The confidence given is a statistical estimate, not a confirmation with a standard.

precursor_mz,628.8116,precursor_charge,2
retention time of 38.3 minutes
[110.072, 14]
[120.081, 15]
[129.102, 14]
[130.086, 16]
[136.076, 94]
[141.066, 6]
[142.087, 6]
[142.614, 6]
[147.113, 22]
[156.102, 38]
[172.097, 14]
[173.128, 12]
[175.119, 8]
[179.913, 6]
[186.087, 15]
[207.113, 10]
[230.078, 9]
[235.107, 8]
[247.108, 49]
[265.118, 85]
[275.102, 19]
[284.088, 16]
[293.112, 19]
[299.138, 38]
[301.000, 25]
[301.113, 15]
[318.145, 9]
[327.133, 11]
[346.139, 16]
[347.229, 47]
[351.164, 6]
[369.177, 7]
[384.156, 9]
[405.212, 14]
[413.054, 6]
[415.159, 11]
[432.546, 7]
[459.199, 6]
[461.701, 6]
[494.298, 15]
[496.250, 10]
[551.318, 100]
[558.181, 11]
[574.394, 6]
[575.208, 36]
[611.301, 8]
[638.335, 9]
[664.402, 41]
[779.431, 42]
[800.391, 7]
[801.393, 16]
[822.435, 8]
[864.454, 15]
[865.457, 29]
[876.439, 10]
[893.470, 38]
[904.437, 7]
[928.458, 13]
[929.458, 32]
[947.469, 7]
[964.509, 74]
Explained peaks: 120.081 Imm-F, 129.102 y1-H2O, 130.086 y1-NH3, 136.076 Imm-Y, 147.113 y1, 186.087 int AN, 207.113 int YA-CO, 230.078 int ND, 235.107 int YA, 265.118 a2, 275.102 b2-H2O, 293.112 b2, 301.113 int AND, 346.139 b3-H2O, 347.229 y2, 405.212 int GFK[Lactyl], 494.298 y3, 551.318 y4, 575.208 b5-H2O, 664.402 y5, 779.431 y6, 876.439 y7-NH3, 893.470 y7, 964.509 y8
What it could be: {"EYANDIGFK[Lactyl]K": "fairly high, 90%"}
Mass error: +0.1 ppm
Explained intensity: 61%
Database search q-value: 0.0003
Order taken from the database: E1-Y2

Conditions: Source species: Frankliniella sp. BIOUG14947-G11. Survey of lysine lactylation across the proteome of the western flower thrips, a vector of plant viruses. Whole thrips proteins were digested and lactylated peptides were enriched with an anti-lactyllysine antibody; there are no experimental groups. Whole thrips ground in liquid nitrogen, urea lysis, TCA precipitation, trypsin digestion, anti-L-lactyllysine antibody immunoaffinity enrichment; nanoLC reversed-phase C18, 60 min gradient, Orbitrap data-dependent MS/MS (HCD). Sample details: material: whole insect; extract: anti-lactyllysine immunoaffinity enrichment. Digestion enzyme: trypsin. Note that the data were acquired on Q Exactive HF with HCD fragmentation.